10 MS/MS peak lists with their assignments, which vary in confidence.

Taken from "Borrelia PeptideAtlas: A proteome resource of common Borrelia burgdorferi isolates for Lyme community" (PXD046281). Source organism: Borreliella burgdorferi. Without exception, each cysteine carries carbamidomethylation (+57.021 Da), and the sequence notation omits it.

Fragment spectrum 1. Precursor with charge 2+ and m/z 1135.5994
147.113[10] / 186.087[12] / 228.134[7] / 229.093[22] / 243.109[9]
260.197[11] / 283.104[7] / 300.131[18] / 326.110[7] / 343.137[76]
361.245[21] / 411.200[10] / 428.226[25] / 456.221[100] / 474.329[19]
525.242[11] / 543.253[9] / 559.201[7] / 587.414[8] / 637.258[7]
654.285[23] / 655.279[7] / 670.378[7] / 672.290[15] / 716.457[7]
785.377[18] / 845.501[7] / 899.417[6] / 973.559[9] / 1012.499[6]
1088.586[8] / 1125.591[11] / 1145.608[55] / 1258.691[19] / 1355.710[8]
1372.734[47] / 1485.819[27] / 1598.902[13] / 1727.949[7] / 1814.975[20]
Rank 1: (+42.01)-GQN(+0.98)ISELINLGDQEEILTIK (low, 60%); else (+42.01)-GQ(+0.98)NISELINLGDQEEILTIK (low, 40%)
Peak assignments, taking the likeliest candidate: 147.11 y1 | 260.20 y2 | 361.25 y3 | 474.33 y4 | 587.41 y5 | 716.46 y6 | 845.50 y7 | 973.56 y8 | 1088.59 y9 | 1145.61 y10 | 1258.69 y11 | 1372.73 y12 | 1485.82 y13 | 1598.90 y14 | 1727.95 y15 | 1814.98 y16 | 672.29 b6 | 785.38 b7 | 1012.50 b9 | 1125.59 b10 | 1355.71 y12-NH3 | 228.13 internal IN

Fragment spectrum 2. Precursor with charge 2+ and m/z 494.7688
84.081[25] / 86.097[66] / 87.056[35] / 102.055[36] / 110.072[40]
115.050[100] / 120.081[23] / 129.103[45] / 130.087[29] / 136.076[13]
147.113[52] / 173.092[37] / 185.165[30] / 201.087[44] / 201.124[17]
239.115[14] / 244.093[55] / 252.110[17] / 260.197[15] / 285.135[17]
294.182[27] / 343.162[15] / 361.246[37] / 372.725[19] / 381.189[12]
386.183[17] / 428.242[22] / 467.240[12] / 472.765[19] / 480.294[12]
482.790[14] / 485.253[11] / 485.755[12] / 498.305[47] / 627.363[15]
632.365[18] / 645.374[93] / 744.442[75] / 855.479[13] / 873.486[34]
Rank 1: (+42.01)-AEVFHTLK selected as M+2 (high, 90%)
PTMs: acetylation on the N-terminus | Explained intensity: 62%
Peak assignments: 147.11 y1 | 260.20 y2 | 361.25 y3 | 498.31 y4 | 645.37 y5 | 744.44 y6 | 372.73 y6²⁺ | 873.49 y7 | 129.10 y1-H2O | 130.09 y1-NH3 | 480.29 y4-H2O | 627.36 y5-H2O | 855.48 y7-H2O | 428.24 y7-H2O²⁺ | 485.25 parent-NH3²⁺ | 239.12 internal HT | 285.14 internal FH | 386.18 internal FHT | 84.08 immonium K-NH3 | 86.10 immonium L/I | 102.06 immonium E | 110.07 immonium H | 120.08 immonium F | 485.76 parent-NH3²⁺ iso1

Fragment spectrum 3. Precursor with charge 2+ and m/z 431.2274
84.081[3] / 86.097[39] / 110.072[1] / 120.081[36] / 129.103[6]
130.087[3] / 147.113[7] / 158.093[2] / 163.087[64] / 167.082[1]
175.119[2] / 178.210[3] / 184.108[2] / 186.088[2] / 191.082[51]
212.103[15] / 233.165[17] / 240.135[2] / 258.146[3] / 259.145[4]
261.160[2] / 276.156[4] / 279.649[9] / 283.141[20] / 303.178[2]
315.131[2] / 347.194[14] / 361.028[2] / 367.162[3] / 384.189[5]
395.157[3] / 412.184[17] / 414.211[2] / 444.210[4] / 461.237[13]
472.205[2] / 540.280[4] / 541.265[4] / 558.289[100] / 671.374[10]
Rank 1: (+42.01)-FIPNAEK selected as M+1 (high, 90%)
PTMs: acetylation on the N-terminus | Explained intensity: 66%
Peak assignments: 147.11 y1 | 276.16 y2 | 347.19 y3 | 461.24 y4 | 558.29 y5 | 279.65 y5²⁺ | 671.37 y6 | 129.10 y1-H2O | 130.09 y1-NH3 | 258.15 y2-H2O | 444.21 y4-NH3 | 540.28 y5-H2O | 541.27 y5-NH3 | 158.09 internal NA-CO | 184.11 internal PN-CO | 186.09 internal NA | 212.10 internal PN | 283.14 internal PNA | 315.13 internal NAE | 412.18 internal PNAE | 84.08 immonium K-NH3 | 86.10 immonium L/I | 120.08 immonium F

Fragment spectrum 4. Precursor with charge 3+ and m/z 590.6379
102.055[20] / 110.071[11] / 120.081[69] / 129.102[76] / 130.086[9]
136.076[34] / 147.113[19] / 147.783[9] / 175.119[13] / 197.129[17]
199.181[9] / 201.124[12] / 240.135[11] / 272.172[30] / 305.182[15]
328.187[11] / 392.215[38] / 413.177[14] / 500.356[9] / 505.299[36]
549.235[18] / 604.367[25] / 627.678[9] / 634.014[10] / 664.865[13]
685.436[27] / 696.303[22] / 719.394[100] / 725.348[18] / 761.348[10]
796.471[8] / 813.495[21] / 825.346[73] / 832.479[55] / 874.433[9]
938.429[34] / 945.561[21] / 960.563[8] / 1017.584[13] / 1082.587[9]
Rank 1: M(+15.99)KDSAFELLDVISSAK (very high, 99%)
PTMs: oxidation on M1 | Explained intensity: 71%
Peak assignments: 147.11 y1 | 305.18 y3 | 392.22 y4 | 505.30 y5 | 604.37 y6 | 719.39 y7 | 832.48 y8 | 945.56 y9 | 549.24 b5 | 696.30 b6 | 825.35 b7 | 413.18 b7²⁺ | 938.43 b8 | 129.10 y1-H2O | 130.09 y1-NH3 | 201.12 y2-NH3 | 761.35 b7-CH4SO | 874.43 b8-CH4SO | 328.19 internal LDV | 102.06 immonium E | 120.08 immonium F

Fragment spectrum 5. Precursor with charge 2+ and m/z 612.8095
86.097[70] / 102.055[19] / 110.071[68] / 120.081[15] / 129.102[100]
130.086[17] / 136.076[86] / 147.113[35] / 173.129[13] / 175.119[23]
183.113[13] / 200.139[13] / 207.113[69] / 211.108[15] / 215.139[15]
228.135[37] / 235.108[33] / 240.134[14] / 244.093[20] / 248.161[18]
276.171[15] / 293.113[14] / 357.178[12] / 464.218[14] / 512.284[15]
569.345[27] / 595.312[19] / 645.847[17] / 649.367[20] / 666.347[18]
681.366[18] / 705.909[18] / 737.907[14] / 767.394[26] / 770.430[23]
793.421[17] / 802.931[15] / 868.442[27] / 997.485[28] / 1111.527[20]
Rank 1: not identified

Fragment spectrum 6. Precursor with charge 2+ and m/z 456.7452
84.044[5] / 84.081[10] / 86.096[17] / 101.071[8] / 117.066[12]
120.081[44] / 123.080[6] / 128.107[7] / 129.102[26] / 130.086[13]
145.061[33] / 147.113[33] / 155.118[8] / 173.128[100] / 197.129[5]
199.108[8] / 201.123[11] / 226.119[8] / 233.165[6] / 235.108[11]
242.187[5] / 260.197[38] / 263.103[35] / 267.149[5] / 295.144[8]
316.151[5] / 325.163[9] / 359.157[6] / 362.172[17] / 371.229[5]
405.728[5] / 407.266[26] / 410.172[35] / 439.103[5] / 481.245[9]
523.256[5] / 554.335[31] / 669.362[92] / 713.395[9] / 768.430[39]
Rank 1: (+42.01)-TVDFFLK selected as M+1 (high, 90%)
PTMs: acetylation on the N-terminus | Explained intensity: 65%
Peak assignments: 147.11 y1 | 260.20 y2 | 407.27 y3 | 554.34 y4 | 669.36 y5 | 768.43 y6 | 129.10 y1-H2O | 130.09 y1-NH3 | 242.19 y2-H2O | 235.11 internal DF-CO | 263.10 internal DF | 267.15 internal FF-CO | 295.14 internal FF | 362.17 internal VDF | 410.17 internal DFF | 523.26 internal DFFL | 84.08 immonium K-NH3 | 86.10 immonium L/I | 120.08 immonium F

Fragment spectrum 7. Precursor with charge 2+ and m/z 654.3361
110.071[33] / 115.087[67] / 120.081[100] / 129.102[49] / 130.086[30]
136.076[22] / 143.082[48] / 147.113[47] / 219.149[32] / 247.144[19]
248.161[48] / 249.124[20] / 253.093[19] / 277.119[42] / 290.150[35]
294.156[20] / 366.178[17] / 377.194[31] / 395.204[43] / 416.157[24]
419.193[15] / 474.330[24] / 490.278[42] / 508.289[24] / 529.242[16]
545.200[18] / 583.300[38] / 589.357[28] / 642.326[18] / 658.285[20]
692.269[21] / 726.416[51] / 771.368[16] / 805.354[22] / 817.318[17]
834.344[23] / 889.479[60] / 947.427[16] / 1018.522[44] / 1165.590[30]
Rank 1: (+42.01)-VFEYHDLLTK selected as M+1 (high, 90%)
PTMs: acetylation on the N-terminus | Explained intensity: 59%
Peak assignments: 147.11 y1 | 248.16 y2 | 474.33 y4 | 589.36 y5 | 726.42 y6 | 889.48 y7 | 1018.52 y8 | 1165.59 y9 | 583.30 y9²⁺ | 129.10 y1-H2O | 130.09 y1-NH3 | 249.12 internal FE-CO | 253.09 internal HD | 277.12 internal FE | 366.18 internal HDL | 416.16 internal YHD | 529.24 internal YHDL | 545.20 internal EYHD | 110.07 immonium H | 120.08 immonium F | 136.08 immonium Y

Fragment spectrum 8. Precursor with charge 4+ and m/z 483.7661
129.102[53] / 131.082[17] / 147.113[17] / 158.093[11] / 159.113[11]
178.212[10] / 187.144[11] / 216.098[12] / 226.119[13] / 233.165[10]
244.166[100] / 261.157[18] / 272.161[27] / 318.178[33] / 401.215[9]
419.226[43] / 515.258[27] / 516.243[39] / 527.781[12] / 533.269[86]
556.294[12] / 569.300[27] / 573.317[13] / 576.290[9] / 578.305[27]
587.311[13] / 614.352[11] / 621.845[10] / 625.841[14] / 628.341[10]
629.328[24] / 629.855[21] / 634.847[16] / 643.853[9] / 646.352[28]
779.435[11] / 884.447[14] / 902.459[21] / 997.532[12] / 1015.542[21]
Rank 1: unassigned

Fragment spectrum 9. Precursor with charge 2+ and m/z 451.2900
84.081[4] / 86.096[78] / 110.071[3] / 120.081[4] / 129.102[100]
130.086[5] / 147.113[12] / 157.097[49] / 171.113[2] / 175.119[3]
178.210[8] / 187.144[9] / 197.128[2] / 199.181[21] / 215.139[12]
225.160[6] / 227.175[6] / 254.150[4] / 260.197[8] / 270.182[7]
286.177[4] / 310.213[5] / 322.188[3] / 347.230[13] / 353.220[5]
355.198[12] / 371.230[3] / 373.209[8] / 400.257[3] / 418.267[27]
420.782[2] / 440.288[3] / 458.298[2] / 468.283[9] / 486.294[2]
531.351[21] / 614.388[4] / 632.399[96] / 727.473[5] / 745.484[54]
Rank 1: (+42.01)-ILTIASLK selected as M+1 (high, 90%)
PTMs: acetylation on the N-terminus | Explained intensity: 74%
Peak assignments: 147.11 y1 | 260.20 y2 | 347.23 y3 | 418.27 y4 | 531.35 y5 | 632.40 y6 | 745.48 y7 | 129.10 y1-H2O | 130.09 y1-NH3 | 400.26 y4-H2O | 614.39 y6-H2O | 727.47 y7-H2O | 187.14 internal LT-CO | 197.13 internal LT-H2O | 215.14 internal LT | 286.18 internal TIA | 373.21 internal TIAS | 84.08 immonium K-NH3 | 86.10 immonium L/I

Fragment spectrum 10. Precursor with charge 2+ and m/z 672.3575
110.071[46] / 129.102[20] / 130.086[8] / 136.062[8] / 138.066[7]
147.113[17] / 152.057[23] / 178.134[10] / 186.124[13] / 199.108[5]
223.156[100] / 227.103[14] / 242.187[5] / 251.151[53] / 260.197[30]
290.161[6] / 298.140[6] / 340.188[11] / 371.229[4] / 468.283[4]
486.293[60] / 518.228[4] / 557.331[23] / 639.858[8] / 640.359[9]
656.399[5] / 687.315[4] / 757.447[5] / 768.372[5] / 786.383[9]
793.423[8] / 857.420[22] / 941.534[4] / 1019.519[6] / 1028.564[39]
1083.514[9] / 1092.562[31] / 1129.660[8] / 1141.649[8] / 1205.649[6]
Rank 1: HISTM(+15.99)TVAPELK selected as M+1 (very high, 99%)
PTMs: oxidation on M5 | Explained intensity: 88%
Peak assignments: 147.11 y1 | 260.20 y2 | 486.29 y4 | 557.33 y5 | 656.40 y6 | 757.45 y7 | 1092.56 y10 | 1205.65 y11 | 251.15 b2 | 687.32 b6 | 786.38 b7 | 857.42 b8 | 1083.51 b10 | 129.10 y1-H2O | 130.09 y1-NH3 | 242.19 y2-H2O | 371.23 y3-H2O | 468.28 y4-H2O | 941.53 y9-CH4SO | 1028.56 y10-CH4SO | 1141.65 y11-CH4SO | 768.37 b7-H2O | 793.42 b8-CH4SO | 1019.52 b10-CH4SO | 223.16 a2 | 639.86 parent-CH4SO²⁺ | 199.11 internal PE-CO | 227.10 internal PE | 298.14 internal APE | 340.19 internal PEL | 110.07 immonium H | 640.36 parent-CH4SO²⁺ iso1